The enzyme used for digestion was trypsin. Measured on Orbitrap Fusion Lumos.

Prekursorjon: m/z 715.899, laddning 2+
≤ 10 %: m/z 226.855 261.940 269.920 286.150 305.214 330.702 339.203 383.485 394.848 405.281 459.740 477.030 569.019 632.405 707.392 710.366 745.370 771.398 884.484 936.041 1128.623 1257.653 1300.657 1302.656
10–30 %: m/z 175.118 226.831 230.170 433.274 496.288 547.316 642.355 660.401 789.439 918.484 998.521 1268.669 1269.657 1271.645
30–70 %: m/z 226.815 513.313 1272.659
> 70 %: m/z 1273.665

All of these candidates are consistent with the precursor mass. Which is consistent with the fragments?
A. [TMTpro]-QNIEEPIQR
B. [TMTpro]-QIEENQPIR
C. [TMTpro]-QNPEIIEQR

A, which is [TMTpro]-QNIEEPIQR.

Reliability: 0.99
Ions assigned: y1 = 175.118; y2-NH3 = 286.150; cleaved tag = 305.214; int PIQ = 339.203; a1 = 405.281; b1 = 433.274; y4-NH3 = 496.288; y4 = 513.313; b2 = 547.316; a3 = 632.405; y5 = 642.355; b3 = 660.401; prec-NH3^2 = 707.392; y6 = 771.398; b4 = 789.439; y7 = 884.484; b5 = 918.484; y8 = 998.521; b7 = 1128.623